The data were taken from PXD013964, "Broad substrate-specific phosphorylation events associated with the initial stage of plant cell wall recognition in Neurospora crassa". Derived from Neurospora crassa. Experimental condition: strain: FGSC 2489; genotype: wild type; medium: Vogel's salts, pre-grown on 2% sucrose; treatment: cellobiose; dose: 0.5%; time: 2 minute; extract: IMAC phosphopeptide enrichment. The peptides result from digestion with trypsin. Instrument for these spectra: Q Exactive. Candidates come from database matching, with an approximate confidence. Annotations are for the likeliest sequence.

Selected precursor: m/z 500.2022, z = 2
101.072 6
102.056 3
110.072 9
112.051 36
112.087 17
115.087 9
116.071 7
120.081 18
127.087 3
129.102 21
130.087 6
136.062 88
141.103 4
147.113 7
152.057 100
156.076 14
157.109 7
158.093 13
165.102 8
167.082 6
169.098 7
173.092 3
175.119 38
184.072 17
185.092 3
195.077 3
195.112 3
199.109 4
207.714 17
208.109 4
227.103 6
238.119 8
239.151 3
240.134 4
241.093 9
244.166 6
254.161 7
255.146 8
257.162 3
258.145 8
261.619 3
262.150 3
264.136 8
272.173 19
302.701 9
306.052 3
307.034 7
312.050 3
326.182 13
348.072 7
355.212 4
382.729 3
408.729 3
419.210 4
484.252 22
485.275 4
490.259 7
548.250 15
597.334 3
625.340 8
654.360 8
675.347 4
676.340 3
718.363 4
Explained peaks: y(1) at 175.119, y(4)-CH4SO at 484.252, y(2) at 272.173, b(3)-H3PO4 at 184.072, imm R-NH3 at 112.087, y(4) at 548.250, y(1)-NH3 at 158.093, b(4)-H3PO4 at 241.093, y(2)-NH3 at 255.146, y(6)-CH4SO at 654.360, y(1)-H2O at 157.109, y(2)-H2O at 254.161, y(3)-CH4SO at 355.212, y(6) at 718.363, y(3) at 419.210, y(5)-CH4SO at 597.334, imm E at 102.056
Best candidate: GS(ph)GGIEM(ox)PR
Certainty: 0.99
Elemental formula: C36H63N12O17PS; Mass error: +0.6 ppm; Matched intensity: 28%; Bond coverage: 5 of 8; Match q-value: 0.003; Taxon: Neurospora crassa; Observed mass: 998.390 Da; Order taken from the database: G1-G3, G4-I5